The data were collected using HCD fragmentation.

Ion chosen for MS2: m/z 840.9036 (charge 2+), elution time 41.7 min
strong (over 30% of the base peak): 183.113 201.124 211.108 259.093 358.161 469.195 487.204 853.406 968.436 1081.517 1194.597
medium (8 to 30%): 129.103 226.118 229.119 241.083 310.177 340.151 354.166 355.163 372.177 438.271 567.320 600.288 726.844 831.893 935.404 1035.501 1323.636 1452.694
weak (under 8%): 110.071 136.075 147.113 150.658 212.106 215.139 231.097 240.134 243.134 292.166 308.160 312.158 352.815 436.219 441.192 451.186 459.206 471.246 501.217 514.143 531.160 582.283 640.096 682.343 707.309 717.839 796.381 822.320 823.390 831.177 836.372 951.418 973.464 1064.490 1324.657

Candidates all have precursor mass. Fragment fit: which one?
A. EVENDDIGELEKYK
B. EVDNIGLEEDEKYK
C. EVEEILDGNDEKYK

Pick C, EVEEILDGNDEKYK. The b and y ion matches total 9 for A, 8 for B and 17 for C.

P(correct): 0.99
Assigned peaks: y9 (1081.517), y8 (968.436), int(EE) (259.093), a2 (201.124), y7 (853.406), b4 (487.204), y10 (1194.597), b4-H2O (469.195), b2-H2O (211.108), b3 (358.161), int(EE-H2O) (241.083), b2 (229.119), y1-H2O (129.103), b3-H2O (340.151), y4 (567.320), b5 (600.288), y3 (438.271), y12 (1452.694), y2 (310.177), int(EEI) (372.177), int(EEI-H2O) (354.166), y12^2 (726.844), precursor-H2O^2 (831.893), y11 (1323.636), y1 (147.113), y12-H2O^2 (717.839), y5 (682.343), y8-NH3 (951.418), y9-NH3 (1064.490), y6 (796.381), y7-NH3 (836.372), int(VEEI) (471.246), b5-H2O (582.283), a4 (459.206), imm(Y) (136.075), int(EI) (243.134), int(EI-CO) (215.139), y2-H2O (292.166), int(EE-CO) (231.097)